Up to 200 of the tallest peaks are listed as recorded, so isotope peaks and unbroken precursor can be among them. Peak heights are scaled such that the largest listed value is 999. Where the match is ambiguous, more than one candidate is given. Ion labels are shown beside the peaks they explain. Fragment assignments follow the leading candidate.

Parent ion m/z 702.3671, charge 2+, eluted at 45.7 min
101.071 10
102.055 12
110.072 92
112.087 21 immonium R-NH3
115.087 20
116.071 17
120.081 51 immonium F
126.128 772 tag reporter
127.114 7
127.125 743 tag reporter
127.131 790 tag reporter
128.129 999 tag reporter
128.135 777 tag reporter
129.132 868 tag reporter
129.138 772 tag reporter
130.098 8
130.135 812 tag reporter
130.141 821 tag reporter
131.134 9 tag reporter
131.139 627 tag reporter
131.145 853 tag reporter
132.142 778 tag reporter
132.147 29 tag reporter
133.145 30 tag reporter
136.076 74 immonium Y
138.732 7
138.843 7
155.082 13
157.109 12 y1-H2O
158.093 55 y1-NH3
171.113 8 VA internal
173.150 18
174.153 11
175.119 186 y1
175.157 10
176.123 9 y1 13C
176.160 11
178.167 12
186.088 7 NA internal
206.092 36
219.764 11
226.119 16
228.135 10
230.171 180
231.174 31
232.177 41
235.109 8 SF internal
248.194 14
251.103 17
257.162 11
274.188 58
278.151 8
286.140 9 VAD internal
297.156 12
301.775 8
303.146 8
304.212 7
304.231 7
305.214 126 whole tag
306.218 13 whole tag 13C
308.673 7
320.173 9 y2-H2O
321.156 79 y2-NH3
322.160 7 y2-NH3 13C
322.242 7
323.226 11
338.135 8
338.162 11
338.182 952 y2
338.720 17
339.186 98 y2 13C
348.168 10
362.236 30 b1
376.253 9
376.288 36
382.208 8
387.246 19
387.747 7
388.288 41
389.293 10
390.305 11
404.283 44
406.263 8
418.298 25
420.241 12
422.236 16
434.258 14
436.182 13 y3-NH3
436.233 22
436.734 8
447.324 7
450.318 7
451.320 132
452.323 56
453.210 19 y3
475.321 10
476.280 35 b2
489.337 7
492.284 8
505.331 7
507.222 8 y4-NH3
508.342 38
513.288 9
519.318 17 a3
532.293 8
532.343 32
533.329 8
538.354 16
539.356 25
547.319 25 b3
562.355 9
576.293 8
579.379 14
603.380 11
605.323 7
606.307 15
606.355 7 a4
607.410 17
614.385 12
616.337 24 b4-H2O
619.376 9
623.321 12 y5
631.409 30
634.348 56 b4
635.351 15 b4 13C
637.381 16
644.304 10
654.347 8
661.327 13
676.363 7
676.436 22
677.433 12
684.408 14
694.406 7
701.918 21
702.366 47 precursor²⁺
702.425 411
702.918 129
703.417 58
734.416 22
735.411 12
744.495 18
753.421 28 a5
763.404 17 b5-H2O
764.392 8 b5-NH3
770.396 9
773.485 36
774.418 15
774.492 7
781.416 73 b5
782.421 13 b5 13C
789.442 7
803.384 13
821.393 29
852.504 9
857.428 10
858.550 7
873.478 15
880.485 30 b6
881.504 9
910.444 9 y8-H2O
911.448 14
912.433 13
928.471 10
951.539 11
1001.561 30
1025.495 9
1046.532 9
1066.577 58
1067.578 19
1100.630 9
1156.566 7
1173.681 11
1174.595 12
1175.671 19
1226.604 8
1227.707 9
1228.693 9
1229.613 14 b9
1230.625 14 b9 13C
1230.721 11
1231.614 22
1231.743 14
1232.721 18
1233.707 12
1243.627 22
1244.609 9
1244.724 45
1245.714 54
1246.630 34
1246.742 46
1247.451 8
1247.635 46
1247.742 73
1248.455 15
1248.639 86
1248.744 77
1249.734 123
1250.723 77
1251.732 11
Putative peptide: (+304.21)-GNASFVADYR 99%
Modified residues: a TMTpro tag on the N-terminus
Calculated monoisotopic mass: 1402.7166 Da
Bond coverage: 9 of 9
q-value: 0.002
Precursor neutral mass: 1402.720 Da
Termini: one end was not made by the enzyme
Stretches of unproven order: none

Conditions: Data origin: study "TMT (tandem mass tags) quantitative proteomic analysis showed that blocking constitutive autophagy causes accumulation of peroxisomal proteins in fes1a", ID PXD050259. The biological material was derived from Arabidopsis thaliana. Sample details: material: seedlings; medium: MS solid medium. Digestion of the proteins employed trypsin. Peptides were fragmented with HCD and the spectra were recorded on Q Exactive HF.